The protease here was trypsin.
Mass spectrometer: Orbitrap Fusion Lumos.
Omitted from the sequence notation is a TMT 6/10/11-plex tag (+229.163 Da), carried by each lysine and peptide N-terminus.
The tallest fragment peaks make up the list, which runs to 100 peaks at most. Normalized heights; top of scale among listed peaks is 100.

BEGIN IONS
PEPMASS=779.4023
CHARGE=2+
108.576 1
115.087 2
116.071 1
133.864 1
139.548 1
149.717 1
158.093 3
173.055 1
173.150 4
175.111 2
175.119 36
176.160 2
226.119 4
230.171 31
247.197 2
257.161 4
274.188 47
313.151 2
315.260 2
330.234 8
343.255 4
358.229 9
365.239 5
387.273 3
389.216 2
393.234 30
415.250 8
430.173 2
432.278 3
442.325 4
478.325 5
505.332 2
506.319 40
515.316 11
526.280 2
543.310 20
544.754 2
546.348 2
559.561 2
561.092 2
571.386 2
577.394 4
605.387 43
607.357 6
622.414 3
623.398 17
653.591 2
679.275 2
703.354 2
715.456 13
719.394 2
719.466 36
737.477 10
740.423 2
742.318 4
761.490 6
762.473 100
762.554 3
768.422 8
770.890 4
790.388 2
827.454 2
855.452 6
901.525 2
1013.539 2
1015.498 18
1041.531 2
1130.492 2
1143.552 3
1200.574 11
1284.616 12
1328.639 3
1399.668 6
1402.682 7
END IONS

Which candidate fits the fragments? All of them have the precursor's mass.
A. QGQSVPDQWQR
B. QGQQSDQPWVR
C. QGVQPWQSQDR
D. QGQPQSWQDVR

Which one? D, QGQPQSWQDVR. b and y ions matched: 7 for A, 9 for B, 5 for C and 15 for D.

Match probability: 99%
Fragment ions: y2 (274.188) | y1 (175.119) | tag ion (230.171) | b3 (543.310) | y8 (1015.498) | b9 (1284.616) | a3 (515.316) | y10 (1200.574) | b1 (358.229) | b2 (415.250) | b5 (768.422) | a1 (330.234) | b6 (855.452) | parent-NH3++ (770.890) | int(PQSWQD) (742.318) | y2-NH3 (257.161) | y9 (1143.552) | y1-NH3 (158.093) | b7 (1041.531) | a7 (1013.539) | y3 (389.216) | b3-NH3 (526.280) | a6 (827.454) | int(WQD) (430.173) | a5 (740.423) | y5 (703.354) | int(PQS) (313.151) | y6 (790.388)